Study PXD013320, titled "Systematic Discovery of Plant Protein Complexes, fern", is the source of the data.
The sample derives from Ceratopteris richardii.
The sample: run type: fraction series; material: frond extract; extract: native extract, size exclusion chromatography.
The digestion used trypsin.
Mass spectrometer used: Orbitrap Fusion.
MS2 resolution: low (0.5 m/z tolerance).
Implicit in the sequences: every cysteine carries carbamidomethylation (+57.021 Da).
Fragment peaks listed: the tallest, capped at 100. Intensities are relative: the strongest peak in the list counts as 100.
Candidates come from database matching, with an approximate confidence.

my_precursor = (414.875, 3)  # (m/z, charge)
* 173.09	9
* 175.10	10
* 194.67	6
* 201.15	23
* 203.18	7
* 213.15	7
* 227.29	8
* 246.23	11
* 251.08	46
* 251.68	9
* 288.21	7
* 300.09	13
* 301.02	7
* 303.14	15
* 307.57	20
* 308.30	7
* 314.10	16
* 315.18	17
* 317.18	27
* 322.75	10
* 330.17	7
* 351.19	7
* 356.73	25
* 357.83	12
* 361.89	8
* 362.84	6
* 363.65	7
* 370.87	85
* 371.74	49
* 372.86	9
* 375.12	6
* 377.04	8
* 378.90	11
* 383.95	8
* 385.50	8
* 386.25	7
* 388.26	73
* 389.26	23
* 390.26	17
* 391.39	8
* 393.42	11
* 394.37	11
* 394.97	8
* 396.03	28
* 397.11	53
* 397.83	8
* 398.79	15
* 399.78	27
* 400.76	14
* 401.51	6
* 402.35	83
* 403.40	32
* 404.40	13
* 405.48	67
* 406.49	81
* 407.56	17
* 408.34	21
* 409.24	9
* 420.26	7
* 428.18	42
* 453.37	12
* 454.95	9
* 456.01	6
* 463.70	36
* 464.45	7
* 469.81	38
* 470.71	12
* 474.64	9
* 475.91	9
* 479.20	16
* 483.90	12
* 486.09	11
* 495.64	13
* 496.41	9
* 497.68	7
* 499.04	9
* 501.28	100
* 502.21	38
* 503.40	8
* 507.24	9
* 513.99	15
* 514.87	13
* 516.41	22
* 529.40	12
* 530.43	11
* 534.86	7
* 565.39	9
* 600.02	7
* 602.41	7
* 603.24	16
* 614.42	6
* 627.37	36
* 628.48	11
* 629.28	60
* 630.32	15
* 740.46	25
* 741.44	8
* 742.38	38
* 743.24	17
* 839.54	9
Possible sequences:
  MHNDMLLAAAR (0.99)
Modifications: none
Elemental formula: C51H87N17O15S2
Monoisotopic mass: 1241.6009 Da
Intensity explained: 30%
Cleavages seen: 6 of 10
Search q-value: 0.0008
Taxon: Ceratopteris richardii
Neutral mass: 1241.603 Da
Fragment matches:
175.10 y1
246.23 y2
317.18 y3
388.26 y4
194.67 y4++
501.28 y5
614.42 y6
629.28 b5
315.18 b5++
742.38 b6
428.18 b7++
463.70 b8++
534.86 b10++
251.08 y5++ or b2-H2O
389.26 y4 iso1
502.21 y5 iso1
630.32 b5 iso1
743.24 b6 iso1